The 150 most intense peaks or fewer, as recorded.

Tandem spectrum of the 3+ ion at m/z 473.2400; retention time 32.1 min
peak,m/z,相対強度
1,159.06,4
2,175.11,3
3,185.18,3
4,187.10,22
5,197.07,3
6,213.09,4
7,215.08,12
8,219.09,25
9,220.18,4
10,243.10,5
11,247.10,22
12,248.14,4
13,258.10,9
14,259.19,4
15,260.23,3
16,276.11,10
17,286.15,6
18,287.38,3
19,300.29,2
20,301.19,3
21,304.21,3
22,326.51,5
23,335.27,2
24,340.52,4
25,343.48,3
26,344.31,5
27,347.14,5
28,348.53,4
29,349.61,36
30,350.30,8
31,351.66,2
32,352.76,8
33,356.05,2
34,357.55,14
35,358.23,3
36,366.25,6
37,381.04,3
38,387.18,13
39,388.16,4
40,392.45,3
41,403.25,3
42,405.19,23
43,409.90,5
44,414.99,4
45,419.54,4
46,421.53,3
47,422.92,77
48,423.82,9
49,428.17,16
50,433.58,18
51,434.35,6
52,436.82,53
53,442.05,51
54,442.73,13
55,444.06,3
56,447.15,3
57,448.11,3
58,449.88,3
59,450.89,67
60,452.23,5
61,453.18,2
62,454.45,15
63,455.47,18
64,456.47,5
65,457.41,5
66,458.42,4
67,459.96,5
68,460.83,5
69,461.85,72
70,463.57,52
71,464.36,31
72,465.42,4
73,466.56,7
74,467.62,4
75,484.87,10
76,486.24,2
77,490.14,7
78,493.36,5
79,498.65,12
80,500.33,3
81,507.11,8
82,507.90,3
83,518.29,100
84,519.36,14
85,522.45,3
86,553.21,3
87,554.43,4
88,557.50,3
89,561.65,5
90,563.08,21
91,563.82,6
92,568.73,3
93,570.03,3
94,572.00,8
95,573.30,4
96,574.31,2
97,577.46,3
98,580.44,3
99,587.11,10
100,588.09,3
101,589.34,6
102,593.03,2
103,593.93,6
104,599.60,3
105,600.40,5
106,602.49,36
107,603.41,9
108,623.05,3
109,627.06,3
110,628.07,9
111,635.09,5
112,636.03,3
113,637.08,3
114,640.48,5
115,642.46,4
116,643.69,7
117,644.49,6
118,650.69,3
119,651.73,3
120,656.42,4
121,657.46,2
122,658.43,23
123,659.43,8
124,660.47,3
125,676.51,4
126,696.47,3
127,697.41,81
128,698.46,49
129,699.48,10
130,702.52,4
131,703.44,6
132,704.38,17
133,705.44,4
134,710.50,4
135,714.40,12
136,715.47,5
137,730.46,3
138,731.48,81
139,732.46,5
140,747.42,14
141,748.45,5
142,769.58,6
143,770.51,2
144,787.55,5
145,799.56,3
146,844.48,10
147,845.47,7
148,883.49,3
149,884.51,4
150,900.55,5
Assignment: TLRDNNWIEEK 0.99
Modified residues: none | Chemical formula: C61H96N18O21 | Error: -1.1 ppm | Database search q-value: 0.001
Peak assignments:
159.06	immonium W
187.10	a2
215.08	b2
258.10	y2-H2O
276.11	y2
357.55	b6^2+
387.18	y3-H2O
405.19	y3
450.89	b7^2+
486.24	b4
518.29	y4
519.36	y4 iso1
600.40	b5
602.49	y9^2+
704.38	y5
705.44	y5 iso1
714.40	b6
715.47	b6 iso1

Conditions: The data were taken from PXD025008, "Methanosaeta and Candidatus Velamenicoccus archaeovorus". The sample: run type: fraction series; organism: Methanosaeta and Candidatus Velamenicoccus archaeovorus (enrichment culture); material: cells; medium: methanogenic medium with limonene as carbon source; fraction: gel slice 10. Digest: trypsin. Recorded with CID fragmentation (instrument: LTQ Orbitrap Velos). Fragment masses are of low resolution, good to about 0.5 m/z.